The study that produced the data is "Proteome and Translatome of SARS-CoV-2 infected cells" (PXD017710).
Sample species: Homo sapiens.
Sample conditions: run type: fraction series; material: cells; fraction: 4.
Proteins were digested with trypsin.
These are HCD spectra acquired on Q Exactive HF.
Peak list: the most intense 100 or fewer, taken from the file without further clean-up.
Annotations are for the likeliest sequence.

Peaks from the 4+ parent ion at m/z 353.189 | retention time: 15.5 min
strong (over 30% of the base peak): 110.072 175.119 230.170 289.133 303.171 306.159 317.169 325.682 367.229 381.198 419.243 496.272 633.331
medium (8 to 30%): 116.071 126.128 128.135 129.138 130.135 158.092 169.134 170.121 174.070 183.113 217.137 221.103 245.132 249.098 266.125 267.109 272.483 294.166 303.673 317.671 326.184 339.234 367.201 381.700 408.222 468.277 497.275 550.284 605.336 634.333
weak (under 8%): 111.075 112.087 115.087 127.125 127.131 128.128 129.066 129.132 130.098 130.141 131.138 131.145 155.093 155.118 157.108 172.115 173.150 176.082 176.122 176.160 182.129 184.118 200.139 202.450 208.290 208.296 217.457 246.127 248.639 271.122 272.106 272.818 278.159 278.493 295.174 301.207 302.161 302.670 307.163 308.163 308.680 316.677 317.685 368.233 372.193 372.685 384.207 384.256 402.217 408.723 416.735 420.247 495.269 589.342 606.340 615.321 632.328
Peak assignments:
y1 +R 175.12
y2 +M 306.16
y3 +L 419.24
y4 +M 550.28
b1 +[TMT6plex]-H 367.23
b2 +E 496.27
b2++ 248.64
b3 +H 633.33
b3++ 317.17
b4++ +Q 381.20
y1-H2O 157.11
y1-NH3 158.09
y2-NH3 289.13
y3-NH3 402.22
y5-NH3 632.33
b3-H2O 615.32
b3-H2O++ 308.16
b4-H2O++ 372.19
b4-NH3++ 372.69
a1 339.23
a2 468.28
a3 605.34
int(ML-CO) 217.14
int(ML) 245.13
int(EH-H2O) 249.10
int(HQ) 266.13
int(EH) 267.11
imm(H) 110.07
imm(R-NH3) 112.09
cleaved tag 230.17
reporter ion 126.13
reporter ion 127.13
reporter ion 127.13
reporter ion 128.13
reporter ion 128.14
reporter ion 129.13
reporter ion 129.14
reporter ion 130.14
reporter ion 130.14
reporter ion 131.14
reporter ion 131.15
imm(H) 13C 111.08
y1 13C 176.12
y2 13C 307.16
b3++ 13C 317.67
b1 13C 368.23
b4++ 13C 381.70
y3 13C 420.25
b2 13C 497.28
a3 13C 606.34
b3 13C 634.33
Interpretation: [TMT6plex]-HEHQVMLMR (almost certain)
PTMs: a TMT 6/10/11-plex tag on the N-terminus; Molecular formula: C57[13C]4H101N18[15N]O15S2; Theoretical neutral mass: 1408.7270 Da; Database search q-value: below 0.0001; Taxon: Homo sapiens; Precursor neutral mass: 1408.727 Da; Residues whose order the peaks leave open: none